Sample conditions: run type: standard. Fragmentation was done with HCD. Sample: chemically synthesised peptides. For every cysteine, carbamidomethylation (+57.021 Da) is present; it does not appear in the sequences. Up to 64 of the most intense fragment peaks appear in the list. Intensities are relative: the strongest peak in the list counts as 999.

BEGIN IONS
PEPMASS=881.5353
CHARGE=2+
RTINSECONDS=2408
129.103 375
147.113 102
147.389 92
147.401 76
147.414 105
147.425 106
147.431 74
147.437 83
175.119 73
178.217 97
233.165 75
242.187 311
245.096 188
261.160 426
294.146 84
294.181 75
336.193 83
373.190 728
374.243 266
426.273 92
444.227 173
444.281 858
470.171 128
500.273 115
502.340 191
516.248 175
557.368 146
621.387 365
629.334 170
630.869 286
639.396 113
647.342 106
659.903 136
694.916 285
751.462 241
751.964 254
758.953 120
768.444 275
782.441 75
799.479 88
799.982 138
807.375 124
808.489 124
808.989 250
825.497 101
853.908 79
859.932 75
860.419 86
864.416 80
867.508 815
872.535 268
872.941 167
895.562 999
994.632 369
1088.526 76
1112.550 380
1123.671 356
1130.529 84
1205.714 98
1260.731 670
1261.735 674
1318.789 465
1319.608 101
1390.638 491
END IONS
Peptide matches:
1. LFLKHEVPLQLPTVK (99%)
Chemical formula: C85H140N20O20
Calculated mass: 1761.0553 Da
Error: +0.4 ppm
Intensity explained: 67%
Measured neutral mass: 1761.056 Da
Order not fixed by the main ion series: L1-F2, P8-Q10, P12-T13
Peak labels: y8 (895.562), y4 (444.281), b7 (867.508), y11 M+1 (1261.735), y11 (1260.731), b11 (1318.789), b2 (261.160), y1-H2O (129.103), y9 (994.632), b5-H2O (621.387), y10 (1123.671), int LK (242.187), y11++ (630.869), y12++ (694.916), b6 (768.444), precursor-H2O++ (872.535), b3 (374.243), y13++ M+1 (751.964), y13++ (751.462), b4 (502.340), y5 (557.368), b14-NH3++ (799.982), b11++ (659.903), b14++ (808.489), b13++ (758.953), b5 (639.396), y1 (147.113), b10 (1205.714), y4-H2O (426.273), b14-H2O++ (799.479), a2 (233.165)